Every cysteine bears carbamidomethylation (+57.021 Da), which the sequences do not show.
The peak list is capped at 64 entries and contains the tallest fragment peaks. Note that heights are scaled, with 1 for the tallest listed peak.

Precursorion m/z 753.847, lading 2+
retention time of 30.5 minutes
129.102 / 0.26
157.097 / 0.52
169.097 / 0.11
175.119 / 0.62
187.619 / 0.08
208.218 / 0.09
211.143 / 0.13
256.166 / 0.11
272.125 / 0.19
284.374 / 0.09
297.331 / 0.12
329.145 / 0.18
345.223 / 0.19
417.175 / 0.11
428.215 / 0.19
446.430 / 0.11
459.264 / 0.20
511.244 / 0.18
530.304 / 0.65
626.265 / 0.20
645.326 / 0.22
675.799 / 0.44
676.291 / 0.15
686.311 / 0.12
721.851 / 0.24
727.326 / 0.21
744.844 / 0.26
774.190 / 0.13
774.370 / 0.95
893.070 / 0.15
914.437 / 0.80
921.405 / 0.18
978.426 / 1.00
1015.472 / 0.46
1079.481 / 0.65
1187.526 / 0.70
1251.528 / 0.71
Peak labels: 175.119: y(1) +R, 345.223: y(3) +AV, 459.264: y(4) +N, 530.304: y(5) +A, 645.326: y(6) +D, 774.370: y(7) +E, 921.405: y(8) +M[Oxidation], 978.426: y(9) +G, 1079.481: y(10) +T, 1251.528: y(12) +GD, 626.265: y(12) 2+, 675.799: y(13) 2+ +V, 157.097: b(2) +VG, 256.166: b(3) +V, 428.215: b(5) +GD, 1015.472: y(10)-CH4SO, 1187.526: y(12)-CH4SO, 511.244: b(6)-H2O, 129.102: a(2), 744.844: parent-H2O 2+, 272.125: int VGD, 329.145: int GVGD
Possible identities:
1. VGVGDTGM[Oxidation]EDANAVR (confidence 99%)
PTMs: oxidation on M8
Share of listed intensity explained: 77%
Backbone bonds with an ion: 11 of 14
Order not fixed by the main ion series: V1-G2, G4-D5, A13-V14

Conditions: The biological material was derived from Homo sapiens. Fragmented by HCD.